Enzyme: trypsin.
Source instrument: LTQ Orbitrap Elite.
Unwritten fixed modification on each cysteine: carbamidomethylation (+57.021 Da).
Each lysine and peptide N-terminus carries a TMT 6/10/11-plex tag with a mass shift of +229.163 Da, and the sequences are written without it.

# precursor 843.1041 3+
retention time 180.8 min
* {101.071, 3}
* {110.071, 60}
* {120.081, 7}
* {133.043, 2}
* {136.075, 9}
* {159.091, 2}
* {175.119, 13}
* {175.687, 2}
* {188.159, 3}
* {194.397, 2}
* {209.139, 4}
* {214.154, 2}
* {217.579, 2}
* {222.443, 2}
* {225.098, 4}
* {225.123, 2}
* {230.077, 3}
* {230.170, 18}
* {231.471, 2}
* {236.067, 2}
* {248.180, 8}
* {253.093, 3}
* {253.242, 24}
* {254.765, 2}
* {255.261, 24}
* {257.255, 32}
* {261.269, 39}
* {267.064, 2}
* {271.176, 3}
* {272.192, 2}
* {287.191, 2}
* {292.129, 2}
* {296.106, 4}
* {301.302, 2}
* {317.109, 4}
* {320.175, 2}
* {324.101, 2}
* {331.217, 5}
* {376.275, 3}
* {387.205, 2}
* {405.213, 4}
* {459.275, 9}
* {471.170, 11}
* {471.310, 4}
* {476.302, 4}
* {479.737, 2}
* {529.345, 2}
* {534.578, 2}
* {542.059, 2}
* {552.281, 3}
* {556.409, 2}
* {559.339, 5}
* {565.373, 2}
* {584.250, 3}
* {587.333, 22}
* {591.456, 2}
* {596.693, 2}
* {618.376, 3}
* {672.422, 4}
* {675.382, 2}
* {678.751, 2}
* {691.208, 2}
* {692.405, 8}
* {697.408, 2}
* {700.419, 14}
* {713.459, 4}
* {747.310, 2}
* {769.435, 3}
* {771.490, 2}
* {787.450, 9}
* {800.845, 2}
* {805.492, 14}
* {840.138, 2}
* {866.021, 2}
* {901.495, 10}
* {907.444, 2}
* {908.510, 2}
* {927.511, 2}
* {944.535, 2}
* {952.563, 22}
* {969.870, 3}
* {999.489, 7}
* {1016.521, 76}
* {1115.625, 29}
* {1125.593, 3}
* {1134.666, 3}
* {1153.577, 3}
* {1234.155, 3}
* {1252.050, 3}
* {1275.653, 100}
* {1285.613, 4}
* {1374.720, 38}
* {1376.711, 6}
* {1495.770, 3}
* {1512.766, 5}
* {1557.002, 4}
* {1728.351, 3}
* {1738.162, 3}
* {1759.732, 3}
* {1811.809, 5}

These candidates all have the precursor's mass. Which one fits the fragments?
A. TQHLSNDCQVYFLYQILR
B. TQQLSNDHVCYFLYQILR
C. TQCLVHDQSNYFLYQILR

Answer: B

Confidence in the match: near certain
Fragment ions:
m/z 1275.653: y9
m/z 1016.521: b7
m/z 110.071: Imm-H
m/z 1374.720: y10
m/z 1115.625: y8
m/z 952.563: y7
m/z 587.333: b3
m/z 230.170: cleaved tag
m/z 805.492: y6
m/z 700.419: b4
m/z 175.119: y1
m/z 471.170: int(CYF)
m/z 901.495: b6
m/z 787.450: b5
m/z 136.075: Imm-Y
m/z 459.275: b2
m/z 692.405: y5
m/z 999.489: b7-17
m/z 120.081: Imm-F
m/z 331.217: b1
m/z 559.339: a3
m/z 672.422: a4
m/z 405.213: int(LYQ)
m/z 225.098: int(DH-28)
m/z 317.109: int(SND)
m/z 296.106: int(CY-28)
m/z 584.250: int(CYFL)
m/z 230.077: int(ND)
m/z 253.093: int(DH)
m/z 271.176: y2-17
m/z 769.435: b5-18
m/z 1153.577: b8
m/z 101.071: Imm-Q
m/z 552.281: int(FLYQ)
m/z 324.101: int(CY)
m/z 529.345: y4
m/z 133.043: Imm-C(cam)
m/z 675.382: y5-17
m/z 292.129: int(YQ)